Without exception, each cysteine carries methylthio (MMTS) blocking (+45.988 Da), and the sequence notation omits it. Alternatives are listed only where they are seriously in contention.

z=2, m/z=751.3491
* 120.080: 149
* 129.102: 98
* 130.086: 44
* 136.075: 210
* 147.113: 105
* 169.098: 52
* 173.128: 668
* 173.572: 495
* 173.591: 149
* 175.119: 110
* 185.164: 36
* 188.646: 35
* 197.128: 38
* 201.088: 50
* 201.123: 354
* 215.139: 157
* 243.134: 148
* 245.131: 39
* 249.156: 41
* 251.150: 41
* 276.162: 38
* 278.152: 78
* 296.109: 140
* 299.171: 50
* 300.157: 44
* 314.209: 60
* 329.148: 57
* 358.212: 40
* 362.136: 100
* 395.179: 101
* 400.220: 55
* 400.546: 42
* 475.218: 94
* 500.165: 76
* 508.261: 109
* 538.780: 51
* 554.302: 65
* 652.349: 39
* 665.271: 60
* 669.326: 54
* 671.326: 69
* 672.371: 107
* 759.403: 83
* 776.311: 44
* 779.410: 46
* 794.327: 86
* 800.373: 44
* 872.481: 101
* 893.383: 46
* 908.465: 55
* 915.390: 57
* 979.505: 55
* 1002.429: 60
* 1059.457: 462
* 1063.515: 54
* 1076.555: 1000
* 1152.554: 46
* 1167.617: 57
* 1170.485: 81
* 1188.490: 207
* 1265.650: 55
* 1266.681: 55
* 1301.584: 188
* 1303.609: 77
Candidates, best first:
1) SILEGSDEYLVCK (0.99)
Elemental formula: C64H104N14O23S2; Calculated monoisotopic mass: 1500.6840 Da; Precursor error: -0.2 ppm; Cleavages seen: 11 of 12; Neutral mass: 1500.684 Da; Order not fixed by the main ion series: S1-I2
Fragment assignments:
147.113 → y1 +K
296.109 → y2 +C
395.179 → y3 +V
508.261 → y4 +L
671.326 → y5 +Y
800.373 → y6 +E
915.390 → y7 +D
1002.429 → y8 +S
1059.457 → y9 +G
1188.490 → y10 +E
1301.584 → y11 +L
201.123 → b2 +SI
314.209 → b3 +L
129.102 → y1-H2O
130.086 → y1-NH3
1170.485 → y10-H2O
173.128 → a2
300.157 → int(LEG)
136.075 → Y immonium

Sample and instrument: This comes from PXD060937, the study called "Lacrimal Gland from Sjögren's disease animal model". Sample organism: Mus musculus. Lacrimal glands lysed in 8 M urea buffer, sonicated; 200 µg protein digested with trypsin/Lys-C on S-Trap; nanoLC (C18, 120 min gradient) on Orbitrap Fusion, DDA top-20 HCD, label-free quantitation. Recorded for this sample: material: lacrimal gland; strain: NOR/LtJ (NOD-derived); health: Sjögren's disease model (dry eye); time: 38 weeks of age; extract: urea lysate, S-Trap tryptic digest. Digestion was done with trypsin. For these measurements the instrument was Orbitrap Fusion ETD and fragmentation was done by HCD.